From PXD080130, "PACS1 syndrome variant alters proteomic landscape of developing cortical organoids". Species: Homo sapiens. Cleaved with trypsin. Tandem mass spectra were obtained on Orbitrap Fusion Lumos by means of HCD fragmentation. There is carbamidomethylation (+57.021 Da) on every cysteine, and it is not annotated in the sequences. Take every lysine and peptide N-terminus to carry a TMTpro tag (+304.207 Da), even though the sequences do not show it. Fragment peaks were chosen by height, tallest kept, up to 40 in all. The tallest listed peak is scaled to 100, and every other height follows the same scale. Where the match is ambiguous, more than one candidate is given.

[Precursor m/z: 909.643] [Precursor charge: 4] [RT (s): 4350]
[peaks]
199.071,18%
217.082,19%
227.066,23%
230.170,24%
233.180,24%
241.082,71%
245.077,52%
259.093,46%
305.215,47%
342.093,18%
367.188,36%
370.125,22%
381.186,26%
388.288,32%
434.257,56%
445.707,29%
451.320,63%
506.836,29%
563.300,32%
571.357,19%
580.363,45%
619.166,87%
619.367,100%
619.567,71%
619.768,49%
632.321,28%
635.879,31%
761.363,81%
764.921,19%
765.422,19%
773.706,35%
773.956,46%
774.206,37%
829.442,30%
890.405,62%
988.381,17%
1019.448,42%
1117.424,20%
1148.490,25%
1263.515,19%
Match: EES(ph)EEEEDEDDEEEEEEEKEK
Estimated confidence: 99%
Could also be: nothing close
Formula: C126[13C]21H227N26[15N]6O71P
Explained intensity: 44%
Bonds covered: 11 of 20
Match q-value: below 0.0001
Observed mass: 3634.543 Da
Order taken from the database: S3-E5, E7-E13
Peaks accounted for: {"305.215": "intact tag", "434.257": "b1+", "451.320": "y1+", "506.836": "y3++", "563.300": "b2+", "571.357": "y4++", "580.363": "y2+", "632.321": "b3-H3PO4+", "635.879": "y5++", "761.363": "b4-H3PO4+", "764.921": "y7++", "765.422": "y7++ 13C", "829.442": "y8++", "890.405": "b5-H3PO4+", "988.381": "b5+", "1019.448": "b6-H3PO4+", "1117.424": "b6+", "1148.490": "b7-H3PO4+", "1263.515": "b8-H3PO4+"}